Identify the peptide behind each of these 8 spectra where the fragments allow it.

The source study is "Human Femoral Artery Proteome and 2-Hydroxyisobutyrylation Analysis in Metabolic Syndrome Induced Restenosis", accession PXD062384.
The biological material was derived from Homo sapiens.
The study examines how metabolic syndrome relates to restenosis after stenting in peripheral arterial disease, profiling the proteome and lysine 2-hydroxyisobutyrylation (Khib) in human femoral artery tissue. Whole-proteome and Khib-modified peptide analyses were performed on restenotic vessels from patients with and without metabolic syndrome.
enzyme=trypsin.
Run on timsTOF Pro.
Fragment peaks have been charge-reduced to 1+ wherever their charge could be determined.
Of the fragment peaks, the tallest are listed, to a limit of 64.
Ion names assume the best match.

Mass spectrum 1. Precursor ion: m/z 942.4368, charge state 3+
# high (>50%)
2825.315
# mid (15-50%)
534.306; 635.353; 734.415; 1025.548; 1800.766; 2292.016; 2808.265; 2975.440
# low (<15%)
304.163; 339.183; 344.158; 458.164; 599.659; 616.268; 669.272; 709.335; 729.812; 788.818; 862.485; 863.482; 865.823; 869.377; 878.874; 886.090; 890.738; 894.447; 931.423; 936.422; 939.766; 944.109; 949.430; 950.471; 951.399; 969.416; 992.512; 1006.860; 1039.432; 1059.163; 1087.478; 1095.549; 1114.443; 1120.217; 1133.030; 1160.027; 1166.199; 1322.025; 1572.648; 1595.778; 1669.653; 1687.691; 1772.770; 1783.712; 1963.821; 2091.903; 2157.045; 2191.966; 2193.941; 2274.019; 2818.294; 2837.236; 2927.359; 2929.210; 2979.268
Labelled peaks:
y4+	534.306
y5+ +T	635.353
y6+ +V	734.415
y7+ +Q	862.485
y8+ +Y	1025.548
y13+	1595.778
y18+	2157.045
b6+	669.272
b13++	729.812
b14+ +N	1572.648
b15+ +D	1687.691
b16+ +I	1800.766
b17+ +Y	1963.821
b18+ +Q	2091.903
b20+ +VT	2292.016
b10-NH3+	1114.443
b15-H2O+	1669.653
b16-NH3+	1783.712
b19-NH3++	1087.478
b20-H2O+	2274.019
a16+	1772.770
p-H2O+++	936.422
p+	2825.315
int NNND	458.164
Suggested sequence: QATAHC(cam)PN(deam)SYVNNNDIYQVTPVYR
Certainty: 0.80
Runners-up: none in contention

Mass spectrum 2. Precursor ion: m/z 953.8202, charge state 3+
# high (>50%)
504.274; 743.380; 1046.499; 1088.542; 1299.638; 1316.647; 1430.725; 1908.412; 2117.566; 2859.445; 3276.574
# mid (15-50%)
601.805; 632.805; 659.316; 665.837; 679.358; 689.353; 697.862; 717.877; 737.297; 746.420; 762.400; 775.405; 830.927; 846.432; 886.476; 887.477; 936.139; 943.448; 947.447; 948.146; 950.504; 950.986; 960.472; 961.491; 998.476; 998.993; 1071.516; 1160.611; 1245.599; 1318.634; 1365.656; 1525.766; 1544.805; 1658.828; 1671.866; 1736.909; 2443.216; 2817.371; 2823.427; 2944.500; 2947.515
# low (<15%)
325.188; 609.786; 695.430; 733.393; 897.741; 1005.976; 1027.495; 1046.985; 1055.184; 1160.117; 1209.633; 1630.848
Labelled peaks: none
Suggested sequence: unassigned

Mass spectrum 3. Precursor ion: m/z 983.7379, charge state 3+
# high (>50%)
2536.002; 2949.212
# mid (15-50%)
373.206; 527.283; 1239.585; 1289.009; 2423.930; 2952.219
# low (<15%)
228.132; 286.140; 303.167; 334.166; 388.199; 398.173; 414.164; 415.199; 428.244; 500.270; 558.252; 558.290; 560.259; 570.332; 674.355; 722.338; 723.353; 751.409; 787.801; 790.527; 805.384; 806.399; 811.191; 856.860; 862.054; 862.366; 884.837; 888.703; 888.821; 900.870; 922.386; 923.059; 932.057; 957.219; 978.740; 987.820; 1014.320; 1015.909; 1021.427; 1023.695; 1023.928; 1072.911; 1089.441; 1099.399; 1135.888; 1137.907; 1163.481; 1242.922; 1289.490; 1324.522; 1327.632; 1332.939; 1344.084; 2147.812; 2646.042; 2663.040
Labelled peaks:
y3+ +PEK	373.206
y6+ +YAD	722.338
y14++	856.860
y18++	1072.911
y21+ +LFM	2536.002
b3+ +ADV	286.140
b5+ +QL	527.283
b6+ +F	674.355
b7+ +M	805.384
b22++	1289.009
y18-H3PO4++	1023.928
y19-H3PO4++	1089.441
y22-H2O+	2646.042
p+	2949.212
Suggested sequence: ADVQLFMDDDSYSHHS(ph)GLEYADPEK
Certainty: 0.45
Runners-up: ADVQLFMDDDSYS(ph)HHSGLEYADPEK (prob. 0.15)

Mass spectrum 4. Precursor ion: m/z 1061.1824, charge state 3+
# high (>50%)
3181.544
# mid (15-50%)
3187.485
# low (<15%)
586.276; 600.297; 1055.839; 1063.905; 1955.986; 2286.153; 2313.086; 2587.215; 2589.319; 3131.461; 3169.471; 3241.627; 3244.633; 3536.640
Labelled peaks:
b5+	586.276
p+	3181.544
Suggested sequence: (+26)-FGAFHSPALEDADFDGKPMVLVAGQYSTGK
Certainty: 0.30
Runners-up: none in contention

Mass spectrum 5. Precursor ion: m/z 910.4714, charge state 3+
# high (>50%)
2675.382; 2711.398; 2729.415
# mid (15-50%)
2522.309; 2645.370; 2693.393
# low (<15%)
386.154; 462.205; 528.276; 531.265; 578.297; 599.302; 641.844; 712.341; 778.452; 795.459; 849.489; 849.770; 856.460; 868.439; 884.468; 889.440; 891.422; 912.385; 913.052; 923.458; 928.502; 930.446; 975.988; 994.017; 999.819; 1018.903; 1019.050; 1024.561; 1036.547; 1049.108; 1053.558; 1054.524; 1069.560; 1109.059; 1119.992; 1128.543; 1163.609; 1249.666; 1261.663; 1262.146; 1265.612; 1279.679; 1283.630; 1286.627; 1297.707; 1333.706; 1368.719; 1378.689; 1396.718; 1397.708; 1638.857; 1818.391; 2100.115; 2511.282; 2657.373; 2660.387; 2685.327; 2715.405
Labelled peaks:
y5+	778.452
y6+ +A	849.489
y10+	1333.706
b4+	462.205
b6+ +IH	712.341
b8+ +GV	868.439
b9+ +W	1054.524
b11+ +TQ	1283.630
b12+ +L	1396.718
b15++ +PQC(cam)	891.422
y17-NH3++	1069.560
y20-H2O+	2511.282
b11-H2O+	1265.612
b12-H2O+	1378.689
a12+	1368.719
p+	2729.415
Suggested sequence: SITC(cam)IHGVWTQLPQC(cam)VAIDK(hex)LK
Certainty: 0.30
Runners-up: SITC(cam)IHGVWTQLPQC(cam)VAIDKLK(hex) (prob. 0.10)

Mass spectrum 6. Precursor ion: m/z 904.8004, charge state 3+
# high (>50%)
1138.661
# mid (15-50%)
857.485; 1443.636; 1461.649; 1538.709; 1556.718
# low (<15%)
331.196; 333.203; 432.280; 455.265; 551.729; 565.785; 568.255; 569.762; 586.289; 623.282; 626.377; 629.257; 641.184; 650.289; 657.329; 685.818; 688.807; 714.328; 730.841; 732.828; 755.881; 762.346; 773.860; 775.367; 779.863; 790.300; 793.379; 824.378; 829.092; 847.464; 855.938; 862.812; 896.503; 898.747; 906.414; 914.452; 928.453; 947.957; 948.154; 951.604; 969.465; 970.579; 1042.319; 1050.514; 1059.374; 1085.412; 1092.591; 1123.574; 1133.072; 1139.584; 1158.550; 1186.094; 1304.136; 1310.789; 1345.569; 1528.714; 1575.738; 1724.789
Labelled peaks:
y3+ +SPK	331.196
y8+	857.485
y9+ +L	970.579
y11+ +PA	1138.661
y12++ +I	626.377
b11+	1158.550
b12++ +S	623.282
b14+ +ES	1461.649
b18++	928.453
b14-H2O+	1443.636
b15-H2O+	1556.718
b17-H2O+	1724.789
b19-H2O++	947.957
b22-H2O++	1133.072
Suggested sequence: GSNMFNHLSAVSESIPALGWIAVSPK
Certainty: 0.90
Runners-up: none in contention
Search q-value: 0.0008 | Organism: Homo sapiens | Order taken from the database: G1-V11, E13-S14, P16-A17, G19-V23, S24-K26

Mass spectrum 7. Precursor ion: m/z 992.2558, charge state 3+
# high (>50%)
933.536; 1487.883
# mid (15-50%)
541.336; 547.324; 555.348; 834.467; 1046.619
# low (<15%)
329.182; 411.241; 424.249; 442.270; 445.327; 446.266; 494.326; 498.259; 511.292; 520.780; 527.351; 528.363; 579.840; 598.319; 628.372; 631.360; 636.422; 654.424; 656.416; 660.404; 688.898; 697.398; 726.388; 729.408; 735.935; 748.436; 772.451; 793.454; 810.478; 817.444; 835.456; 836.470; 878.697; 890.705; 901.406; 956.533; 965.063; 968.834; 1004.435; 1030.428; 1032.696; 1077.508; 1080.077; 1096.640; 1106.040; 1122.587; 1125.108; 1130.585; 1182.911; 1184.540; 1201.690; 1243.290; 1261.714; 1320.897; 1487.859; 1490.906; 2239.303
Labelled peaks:
b6+	628.372
b11-H2O+	1201.690
p++	1487.859
Suggested sequence: IRSSLAVLHLENASLSGRPLMLLATALK
Certainty: 0.30
Runners-up: none in contention

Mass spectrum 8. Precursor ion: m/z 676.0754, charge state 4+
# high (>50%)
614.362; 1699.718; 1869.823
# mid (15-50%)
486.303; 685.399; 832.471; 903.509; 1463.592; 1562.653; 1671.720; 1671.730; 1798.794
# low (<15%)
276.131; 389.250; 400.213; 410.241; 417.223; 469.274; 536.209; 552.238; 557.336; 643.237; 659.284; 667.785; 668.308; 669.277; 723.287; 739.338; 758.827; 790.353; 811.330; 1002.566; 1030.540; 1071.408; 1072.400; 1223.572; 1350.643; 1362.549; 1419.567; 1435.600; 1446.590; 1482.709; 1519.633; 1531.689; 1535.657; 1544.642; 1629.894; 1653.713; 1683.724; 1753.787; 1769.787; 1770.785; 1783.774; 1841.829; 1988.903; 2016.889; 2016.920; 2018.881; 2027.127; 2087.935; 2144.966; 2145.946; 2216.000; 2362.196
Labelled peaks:
y3+ +ITR	389.250
y4+ +P	486.303
y5+ +A	557.336
y6+ +G	614.362
y7+ +A	685.399
y8+ +F	832.471
y9+ +A	903.509
y10+ +V	1002.566
b4+	643.237
b6+ +PA	811.330
b8+ +ME	1071.408
b8++	536.209
b11+ +GPH	1362.549
b12+ +T	1463.592
b13+ +V	1562.653
b14+ +H	1699.718
b15+ +V	1798.794
b16+ +A	1869.823
b17+ +F	2016.889
b18+ +A	2087.935
b19+ +G	2144.966
b20+ +A	2216.000
b20+++	739.338
y4-NH3+	469.274
b12-H2O++	723.287
b13-H2O+	1544.642
a12+	1435.600
a14+	1671.720
a15+	1770.785
a16+	1841.829
a17+	1988.903
int YRP	417.223
Suggested sequence: C(cys)TYRPAMEGPHTVHVAFAGAPITR
Certainty: 0.85
Runners-up: none in contention
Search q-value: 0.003 | Organism: Homo sapiens | Order taken from the database: C1-R4, P5-A6, M7-E8, G9-H11, I22-R24